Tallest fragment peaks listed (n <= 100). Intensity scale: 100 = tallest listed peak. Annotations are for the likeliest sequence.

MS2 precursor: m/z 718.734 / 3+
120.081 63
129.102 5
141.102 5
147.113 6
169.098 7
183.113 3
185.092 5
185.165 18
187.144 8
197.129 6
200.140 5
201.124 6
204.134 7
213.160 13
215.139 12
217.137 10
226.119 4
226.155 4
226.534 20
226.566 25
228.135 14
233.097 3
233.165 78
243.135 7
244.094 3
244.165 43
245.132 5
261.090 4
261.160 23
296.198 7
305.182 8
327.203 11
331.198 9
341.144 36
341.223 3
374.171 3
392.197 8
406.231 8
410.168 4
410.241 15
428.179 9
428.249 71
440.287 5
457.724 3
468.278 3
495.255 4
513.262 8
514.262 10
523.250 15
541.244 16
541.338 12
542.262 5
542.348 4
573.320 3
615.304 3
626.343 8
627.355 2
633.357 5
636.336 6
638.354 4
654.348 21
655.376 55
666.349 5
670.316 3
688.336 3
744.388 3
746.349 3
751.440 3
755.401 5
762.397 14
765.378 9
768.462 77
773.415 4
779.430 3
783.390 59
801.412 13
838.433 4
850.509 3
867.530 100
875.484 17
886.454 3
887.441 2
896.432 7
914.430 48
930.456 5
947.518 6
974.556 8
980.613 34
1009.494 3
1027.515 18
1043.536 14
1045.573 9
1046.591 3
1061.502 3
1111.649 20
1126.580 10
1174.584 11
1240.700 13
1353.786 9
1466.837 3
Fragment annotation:
* 867.53 = y8
* 233.17 = a2
* 768.46 = y7
* 428.25 = y4
* 120.08 = immonium F
* 655.38 = y6
* 244.17 = y2
* 341.14 = internal PAGD
* 980.61 = y9
* 261.16 = b2
* 1111.65 = y10
* 185.17 = internal IV-CO
* 410.24 = y4-H2O
* 228.14 = internal IN
* 1043.54 = b10
* 1240.70 = y11
* 213.16 = internal IV
* 801.41 = b8
* 215.14 = internal LE-CO
* 541.34 = y5
* 327.20 = internal VIN
* 1174.58 = b11
* 217.14 = internal MI-CO
* 428.18 = internal PAGDS
* 1353.79 = y12
* 331.20 = y3
* 169.10 = internal PA
* 243.14 = internal LE
* 947.52 = y18++
* 147.11 = y1
* 201.12 = internal SL
* 129.10 = y1-H2O
* 200.14 = internal IN-CO
* 440.29 = internal IVIN
* 245.13 = internal MI
* 185.09 = internal PS
* 141.10 = internal PA-CO
* 226.16 = y2-H2O
* 226.12 = internal PAG
* 638.35 = y6-NH3
* 261.09 = internal EM
* 773.42 = a8
* 688.34 = b7
* 670.32 = b7-H2O
* 751.44 = y7-NH3
* 850.51 = y8-NH3
* 183.11 = internal SL-H2O
* 233.10 = internal EM-CO
* 244.09 = internal AGD
Best match: FLPAGDSLLEMIVINLPSPK
Conf.: near certain
Modified residues: none | Chemical formula: C100H164N22O28S | Calculated monoisotopic mass: 2153.1806 Da | Matched intensity: 65% | Bond coverage: 14 of 19 | Precursor neutral mass: 2153.180 Da | Stretches of unproven order: F1-L2, P3-S7

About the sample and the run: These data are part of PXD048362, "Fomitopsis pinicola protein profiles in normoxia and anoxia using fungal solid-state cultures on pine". Biological source: Fomitopsis pinicola. Proteins were proteolysed with trypsin. For these measurements the instrument was Orbitrap Exploris 480.